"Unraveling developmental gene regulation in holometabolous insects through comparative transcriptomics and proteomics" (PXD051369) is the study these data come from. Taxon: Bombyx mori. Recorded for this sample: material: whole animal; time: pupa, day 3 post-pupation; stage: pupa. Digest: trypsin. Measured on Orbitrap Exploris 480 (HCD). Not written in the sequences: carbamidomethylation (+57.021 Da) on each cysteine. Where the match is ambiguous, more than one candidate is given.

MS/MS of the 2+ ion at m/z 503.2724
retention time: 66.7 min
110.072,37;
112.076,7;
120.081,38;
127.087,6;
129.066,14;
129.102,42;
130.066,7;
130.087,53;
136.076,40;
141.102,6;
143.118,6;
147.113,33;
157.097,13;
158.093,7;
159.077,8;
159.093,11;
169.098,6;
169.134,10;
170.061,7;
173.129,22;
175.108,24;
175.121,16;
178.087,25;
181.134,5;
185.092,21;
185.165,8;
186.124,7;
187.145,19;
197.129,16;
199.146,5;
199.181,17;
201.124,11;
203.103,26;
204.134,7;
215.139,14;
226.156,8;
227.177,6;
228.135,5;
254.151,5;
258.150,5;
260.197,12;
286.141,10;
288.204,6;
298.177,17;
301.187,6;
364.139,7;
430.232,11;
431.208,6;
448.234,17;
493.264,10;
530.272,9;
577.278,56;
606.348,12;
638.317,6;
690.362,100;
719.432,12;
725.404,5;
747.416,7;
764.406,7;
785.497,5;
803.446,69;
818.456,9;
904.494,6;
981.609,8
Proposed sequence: TTIIECLR [very strong]
Mods: only the fixed ones | Calculated mass: 1004.5325 Da | Precursor mass error: -2.2 ppm | Backbone bonds with an ion: 7 of 7 | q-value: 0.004 | Source protein: DNA repair protein RAD50 (A0A8R2LWW5) | Protein's organism: Bombyx mori | Residues the ladder does not order: none
Matched peaks: {"y1-NH3": 158.09, "a2": 175.11, "y1": 175.12, "b2-H2O": 185.09, "b2": 203.10, "y2": 288.20, "b3-H2O": 298.18, "y3-NH3": 431.21, "y3": 448.23, "y4": 577.28, "y5": 690.36, "y6": 803.45, "y7": 904.49}